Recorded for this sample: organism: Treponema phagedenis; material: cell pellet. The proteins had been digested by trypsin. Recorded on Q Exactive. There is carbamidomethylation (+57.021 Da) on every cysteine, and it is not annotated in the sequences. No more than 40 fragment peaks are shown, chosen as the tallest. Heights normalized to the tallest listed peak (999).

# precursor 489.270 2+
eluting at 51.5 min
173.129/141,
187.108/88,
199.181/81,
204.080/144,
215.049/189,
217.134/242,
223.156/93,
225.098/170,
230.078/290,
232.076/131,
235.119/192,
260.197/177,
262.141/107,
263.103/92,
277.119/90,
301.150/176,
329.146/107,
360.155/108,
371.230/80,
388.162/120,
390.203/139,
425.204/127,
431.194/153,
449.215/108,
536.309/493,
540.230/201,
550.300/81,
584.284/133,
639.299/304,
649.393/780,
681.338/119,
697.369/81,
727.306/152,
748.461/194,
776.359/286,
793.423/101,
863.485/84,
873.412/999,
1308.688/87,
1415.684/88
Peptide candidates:
* GGDVIFEIK (moderate, 65%)
* GGDVLFEIK (very weak, 30%)
I/L variants: identical fragment masses.
Matched peaks (first sequence):
230.078	b3
260.197	y2
301.150	a4
329.146	b4
371.230	y3-18
390.203	IFE internal
536.309	y4
649.393	y5
748.461	y6
863.485	y7
Probable co-eluting peptide: ACPFDAIHIKEDGLPHVDYDK, charge 5, m/z 488.84; its peaks: b2 232.076, y2 262.141, y3 425.204, y4 540.230, y5 639.299, y6 776.359, y7 873.412, y12 1415.684